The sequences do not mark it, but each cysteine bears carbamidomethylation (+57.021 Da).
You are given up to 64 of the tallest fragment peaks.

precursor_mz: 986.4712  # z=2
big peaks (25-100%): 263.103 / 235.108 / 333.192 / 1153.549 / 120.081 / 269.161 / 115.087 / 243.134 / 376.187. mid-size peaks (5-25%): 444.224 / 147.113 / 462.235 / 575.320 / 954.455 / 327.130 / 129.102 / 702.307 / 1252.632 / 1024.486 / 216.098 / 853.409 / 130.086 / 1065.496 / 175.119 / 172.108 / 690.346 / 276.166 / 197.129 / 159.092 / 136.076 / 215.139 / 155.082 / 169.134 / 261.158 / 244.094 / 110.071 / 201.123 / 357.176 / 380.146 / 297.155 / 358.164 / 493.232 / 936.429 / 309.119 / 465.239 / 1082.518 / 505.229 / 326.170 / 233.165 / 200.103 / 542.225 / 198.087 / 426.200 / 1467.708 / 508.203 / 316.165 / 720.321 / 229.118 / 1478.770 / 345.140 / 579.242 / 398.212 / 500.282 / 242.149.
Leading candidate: DFLENTVAQTYDIEWK [firm, 99%]
Elemental formula: C90H130N20O30
Monoisotopic mass: 1970.9262 Da
Matched intensity: 77%
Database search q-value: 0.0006
Precursor neutral mass: 1970.928 Da
Residues whose order the peaks leave open: D1-F2, N5-T6
Matched peaks:
- 147.113: y1
- 333.192: y2
- 462.235: y3
- 575.320: y4
- 690.346: y5
- 853.409: y6
- 954.455: y7
- 1082.518: y8
- 1153.549: y9
- 1252.632: y10
- 1467.708: y12
- 263.103: b2
- 376.187: b3
- 505.229: b4
- 720.321: b6
- 129.102: y1-18
- 130.086: y1-17
- 316.165: y2-17
- 444.224: y3-18
- 1065.496: y8-17
- 702.307: b6-18
- 235.108: a2
- 172.108: internal-AQ-28
- 198.087: internal-NT-18
- 200.103: internal-AQ
- 201.123: internal-TV
- 215.139: internal-LE-28
- 216.098: internal-NT
- 229.118: internal-DI
- 233.165: internal-FL-28
- 243.134: internal-LE
- 244.094: internal-EN
- 261.158: internal-FL
- 327.130: internal-ENT-18
- 345.140: internal-ENT
- 357.176: internal-LEN
- 380.146: internal-TYD
- 493.232: internal-TYDI
- 508.203: internal-QTYD
- 120.081: imm. F
- 136.076: imm. Y
- 159.092: imm. W

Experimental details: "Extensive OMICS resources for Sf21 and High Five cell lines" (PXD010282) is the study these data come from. Organisms in this study: Spodoptera frugiperda and Trichoplusia ni. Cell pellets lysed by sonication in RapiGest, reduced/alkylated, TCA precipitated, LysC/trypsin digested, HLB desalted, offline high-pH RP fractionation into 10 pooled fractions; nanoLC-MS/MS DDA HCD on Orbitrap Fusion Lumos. Sample conditions: strain: Sf21; material: cells; extract: tryptic peptides, high pH reversed-phase prefractionated; method: MaxQuant Andromeda peak list, HCD FTMS. The protein sample was treated with trypsin for digestion. Fragment peaks have been charge-reduced to 1+ wherever their charge could be determined.